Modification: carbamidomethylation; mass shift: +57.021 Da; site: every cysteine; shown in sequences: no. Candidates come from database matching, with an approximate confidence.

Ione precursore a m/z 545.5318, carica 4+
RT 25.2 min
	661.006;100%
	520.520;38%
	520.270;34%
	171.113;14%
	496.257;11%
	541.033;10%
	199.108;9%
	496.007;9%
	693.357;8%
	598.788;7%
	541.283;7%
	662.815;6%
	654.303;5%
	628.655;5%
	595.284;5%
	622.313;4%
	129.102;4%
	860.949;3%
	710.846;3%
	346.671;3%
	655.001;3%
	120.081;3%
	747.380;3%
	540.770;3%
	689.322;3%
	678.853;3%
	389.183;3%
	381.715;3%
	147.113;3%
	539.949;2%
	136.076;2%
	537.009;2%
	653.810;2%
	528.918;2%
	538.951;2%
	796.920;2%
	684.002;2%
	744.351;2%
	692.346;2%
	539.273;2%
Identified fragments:
m/z 147.11: y1+
m/z 381.72: y7++
m/z 622.31: y11++
m/z 678.85: y12++
m/z 747.38: y13++
m/z 796.92: y14++
m/z 860.95: y15++
m/z 628.66: y16+++
m/z 661.01: y17+++
m/z 496.01: y17++++
m/z 693.36: y18+++
m/z 520.27: y18++++
m/z 199.11: b2+
m/z 129.10: y1-H2O+
m/z 171.11: a2+
m/z 541.03: prec-H2O++++
m/z 389.18: PYQ internal
m/z 120.08: imm. F
m/z 136.08: imm. Y
m/z 496.26: y17++++ isotope
m/z 520.52: y18++++ isotope
m/z 541.28: prec-H2O++++ isotope
Ranked matches:
  TPPYQVHISHQEARGPSFK (firm, 99%)
Modified residues: none
Theoretical neutral mass: 2178.0970 Da
Cleavages seen: 10 of 18

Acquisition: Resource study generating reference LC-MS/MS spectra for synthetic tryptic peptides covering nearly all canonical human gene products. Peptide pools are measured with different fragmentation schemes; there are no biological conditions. The sample: run type: standard. The method of fragmentation was HCD. Sample: chemically synthesised peptides.